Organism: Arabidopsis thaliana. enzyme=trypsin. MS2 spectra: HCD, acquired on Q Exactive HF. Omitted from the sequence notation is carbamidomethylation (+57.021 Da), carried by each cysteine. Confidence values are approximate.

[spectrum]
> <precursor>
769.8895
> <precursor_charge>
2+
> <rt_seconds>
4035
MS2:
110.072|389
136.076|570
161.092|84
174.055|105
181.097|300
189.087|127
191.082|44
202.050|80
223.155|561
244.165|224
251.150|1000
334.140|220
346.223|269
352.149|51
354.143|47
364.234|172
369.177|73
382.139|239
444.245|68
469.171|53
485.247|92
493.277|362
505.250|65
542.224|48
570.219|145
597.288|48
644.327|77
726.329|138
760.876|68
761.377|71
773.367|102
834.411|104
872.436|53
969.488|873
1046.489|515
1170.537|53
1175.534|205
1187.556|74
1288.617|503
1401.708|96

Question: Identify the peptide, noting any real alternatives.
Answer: HLLEPDTVEWSGR, 90%

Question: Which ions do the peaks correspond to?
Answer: imm. H = 110.07; a2 = 223.16; b2 = 251.15; b3-H2O = 346.22; b3 = 364.23; b4 = 493.28; y4 = 505.25; prec-H2O++ = 760.88; prec-NH3++ = 761.38; y7 = 834.41; y9 = 1046.49; y10 = 1175.53; y11 = 1288.62; y12 = 1401.71

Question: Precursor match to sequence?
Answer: With a calculated m/z of 769.8835, the error comes to +7.8 ppm.